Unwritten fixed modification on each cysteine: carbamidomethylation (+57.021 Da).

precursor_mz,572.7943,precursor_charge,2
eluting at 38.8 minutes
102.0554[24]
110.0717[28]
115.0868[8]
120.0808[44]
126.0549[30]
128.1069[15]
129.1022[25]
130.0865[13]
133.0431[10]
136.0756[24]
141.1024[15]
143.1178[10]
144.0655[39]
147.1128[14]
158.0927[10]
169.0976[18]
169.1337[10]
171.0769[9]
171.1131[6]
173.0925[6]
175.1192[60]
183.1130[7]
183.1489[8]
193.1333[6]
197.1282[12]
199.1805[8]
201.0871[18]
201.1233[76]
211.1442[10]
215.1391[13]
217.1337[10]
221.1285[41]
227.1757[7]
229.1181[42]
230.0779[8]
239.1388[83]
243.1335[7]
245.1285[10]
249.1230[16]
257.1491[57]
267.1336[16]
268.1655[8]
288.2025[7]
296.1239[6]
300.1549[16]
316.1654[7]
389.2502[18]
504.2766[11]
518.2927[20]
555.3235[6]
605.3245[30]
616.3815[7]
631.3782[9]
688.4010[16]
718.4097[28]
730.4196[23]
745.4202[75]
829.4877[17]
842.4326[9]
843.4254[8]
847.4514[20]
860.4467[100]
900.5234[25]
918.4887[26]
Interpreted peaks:
175.12	y1 +R
288.20	y2 +L
389.25	y3 +T
518.29	y4 +E
631.38	y5 +L
688.40	y6 +G
745.42	y7 +G
860.45	y8 +D
158.09	y1-NH3
842.43	y8-H2O
843.43	y8-NH3
267.13	b2-H2O
144.07	a1
257.15	a2
230.08	internal DGG
300.15	internal GLE
102.06	immonium E
ID: [Acetyl]-EIDGGLETLR (confident, 99%)
Modified residues: acetylation on the N-terminus
Calculated mass: 1143.5772 Da
Error: -2.7 ppm
Share of listed intensity explained: 36%
Taxon: Homo sapiens
Neutral mass: 1143.574 Da
Order taken from the database: E1-I2

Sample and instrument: Origin (species): Homo sapiens. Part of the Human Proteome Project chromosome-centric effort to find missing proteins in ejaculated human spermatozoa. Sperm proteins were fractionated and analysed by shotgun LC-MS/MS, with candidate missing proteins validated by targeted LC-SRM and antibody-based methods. Sample conditions: material: ejaculated spermatozoa. Digestion enzyme: trypsin. Acquired with HCD fragmentation.